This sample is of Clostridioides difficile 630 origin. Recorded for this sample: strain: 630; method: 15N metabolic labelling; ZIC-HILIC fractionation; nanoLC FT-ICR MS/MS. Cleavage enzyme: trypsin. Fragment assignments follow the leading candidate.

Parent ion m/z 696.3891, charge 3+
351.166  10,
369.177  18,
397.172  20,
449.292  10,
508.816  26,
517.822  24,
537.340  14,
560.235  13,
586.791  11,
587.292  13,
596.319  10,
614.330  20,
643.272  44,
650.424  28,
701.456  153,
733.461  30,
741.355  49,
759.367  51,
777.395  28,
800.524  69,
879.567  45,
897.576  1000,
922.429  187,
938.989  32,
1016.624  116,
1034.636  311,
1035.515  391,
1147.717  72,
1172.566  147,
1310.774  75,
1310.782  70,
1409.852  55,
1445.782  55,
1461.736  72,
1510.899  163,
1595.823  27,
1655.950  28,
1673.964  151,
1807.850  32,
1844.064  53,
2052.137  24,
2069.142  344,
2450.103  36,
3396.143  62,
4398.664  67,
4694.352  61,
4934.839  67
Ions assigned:
- 701.456: y7
- 800.524: y8 +V
- 897.576: y9 +P
- 449.292: y9(2+)
- 1034.636: y10 +H
- 517.822: y10(2+)
- 1147.717: y11 +I
- 1310.782: y12 +Y
- 1409.852: y13 +V
- 1510.899: y14 +T
- 1673.964: y15 +Y
- 1844.064: y17 +GL
- 879.567: y9-H2O
- 1016.624: y10-H2O
- 508.816: y10-H2O(2+)
- 1655.950: y15-H2O
- 397.172: b4-NH3
- 560.235: b5-NH3
- 759.367: b7-H2O
- 922.429: b8-H2O
- 1035.515: b9-H2O
- 1172.566: b10-H2O
- 586.791: b10-H2O(2+)
- 1595.823: b15-H2O
- 537.340: internal-PVGGIL
- 587.292: b10-H2O(2+) iso1
Proposed sequence: QDGLYTVYIHPVGGILLTK - near certain, 99%
Modified residues: none | Elemental formula: C98H155N23O27 | Calculated mass: 2086.1463 Da | Precursor error: -0.4 ppm | Cleavages seen: 10 of 18 | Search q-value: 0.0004 | Organism: Clostridioides difficile | Neutral mass: 2086.145 Da | Order not fixed by the main ion series: Q1-D2, G3-L4, G13-K19